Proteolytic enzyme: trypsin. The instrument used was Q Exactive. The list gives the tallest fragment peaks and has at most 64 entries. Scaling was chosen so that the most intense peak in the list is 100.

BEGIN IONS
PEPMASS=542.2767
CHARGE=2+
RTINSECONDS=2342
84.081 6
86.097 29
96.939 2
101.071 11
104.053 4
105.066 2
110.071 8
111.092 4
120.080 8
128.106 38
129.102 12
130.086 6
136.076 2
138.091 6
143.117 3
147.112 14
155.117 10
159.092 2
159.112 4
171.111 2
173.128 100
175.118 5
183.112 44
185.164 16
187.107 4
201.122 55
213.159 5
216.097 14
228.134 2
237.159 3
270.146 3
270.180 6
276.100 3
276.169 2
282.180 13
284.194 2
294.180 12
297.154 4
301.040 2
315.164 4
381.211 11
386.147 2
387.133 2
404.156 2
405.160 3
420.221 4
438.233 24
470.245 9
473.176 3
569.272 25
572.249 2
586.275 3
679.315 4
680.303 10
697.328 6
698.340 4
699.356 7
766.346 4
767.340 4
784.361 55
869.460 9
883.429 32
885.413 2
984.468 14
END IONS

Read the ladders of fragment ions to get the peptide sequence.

The precursor has m/z 542.2767 and charge 2+, which gives a neutral mass of 1082.539 Da.

y fragments, read from the C-terminus, starting with one water and one proton (19.018):
y1 147.112: +128.094 = K
y2 294.180: +147.068 = F
y3 381.211: +87.031 = S
y4 438.233: +57.022 = G
y5 569.272: +131.039 = M
y6 697.328: +128.056 = Q
y7 784.361: +87.033 = S
y8 883.429: +99.068 = V
y9 984.468: +101.039 = T
From the last y ion to the intact peptide (MH+): 99.08 = V

We match the spectrum to VTVSQMGSFK, calculated mass 1082.543 Da.

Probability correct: 99%
Assignments:
147.112 → y1+ +K
294.180 → y2+ +F
381.211 → y3+ +S
438.233 → y4+ +G
569.272 → y5+ +M
697.328 → y6+ +Q
784.361 → y7+ +S
883.429 → y8+ +V
984.468 → y9+ +T
201.122 → b2+ +VT
129.102 → y1-H2O+
130.086 → y1-NH3+
276.169 → y2-H2O+
420.221 → y4-H2O+
679.315 → y6-H2O+
680.303 → y6-NH3+
766.346 → y7-H2O+
767.340 → y7-NH3+
183.112 → b2-H2O+
282.180 → b3-H2O+
173.128 → a2+
159.112 → internal VS-CO
187.107 → internal VS
216.097 → internal SQ
276.100 → internal MGS
297.154 → internal VSQ-H2O
315.164 → internal VSQ
404.156 → internal SQMG
84.081 → imm. K-NH3
101.071 → imm. Q
104.053 → imm. M
120.080 → imm. F